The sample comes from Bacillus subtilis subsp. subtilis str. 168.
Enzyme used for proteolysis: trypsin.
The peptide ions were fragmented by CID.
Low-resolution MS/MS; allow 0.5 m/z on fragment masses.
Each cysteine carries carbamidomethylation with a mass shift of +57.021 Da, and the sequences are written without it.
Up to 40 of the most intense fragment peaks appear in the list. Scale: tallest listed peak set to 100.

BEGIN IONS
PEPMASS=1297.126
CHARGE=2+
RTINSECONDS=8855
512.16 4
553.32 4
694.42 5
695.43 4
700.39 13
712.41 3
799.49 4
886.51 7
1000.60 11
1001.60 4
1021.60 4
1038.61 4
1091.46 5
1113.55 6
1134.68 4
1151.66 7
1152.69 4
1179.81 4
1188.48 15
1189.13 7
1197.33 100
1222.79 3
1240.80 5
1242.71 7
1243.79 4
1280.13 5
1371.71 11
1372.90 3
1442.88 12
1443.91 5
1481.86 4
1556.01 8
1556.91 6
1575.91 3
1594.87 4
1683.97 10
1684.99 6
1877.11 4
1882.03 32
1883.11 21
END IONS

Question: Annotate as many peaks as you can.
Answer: 553.32: y5, 694.42: b8-H2O, 700.39: y6, 712.41: b8, 799.49: y7, 886.51: y8, 1000.60: y9, 1001.60: y9 iso1, 1021.60: b12-NH3, 1038.61: b12, 1113.55: y10, 1134.68: b13-NH3, 1151.66: b13, 1152.69: b13 iso1, 1188.48: y24-H2O^2, 1197.33: y24^2, 1222.79: b14, 1240.80: y25^2, 1242.71: y11, 1243.79: y11 iso1, 1371.71: y12, 1372.90: y12 iso1, 1442.88: y13, 1443.91: y13 iso1, 1556.01: y14, 1556.91: y14 iso1, 1575.91: b17-H2O, 1683.97: y16, 1684.99: y16 iso1, 1877.11: b20-NH3, 1882.03: y18, 1883.11: y18 iso1

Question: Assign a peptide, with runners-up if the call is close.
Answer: LSPNGGGEPTGALAEEINSVFGSFDK
Estimated confidence: 99%
Other possibilities: none found

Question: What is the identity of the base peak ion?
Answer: m/z: 1197.33 | Ion: y24^2 | Description: the last 24 residues (PNGGGEPTGALAEEINSVFGSFDK), charge 2+

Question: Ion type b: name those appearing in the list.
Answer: b8, b12, b13 and b14.

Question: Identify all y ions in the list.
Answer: y5, y6, y7, y8, y9, y10, y11, y12, y13, y14, y16, y18, y24 and y25.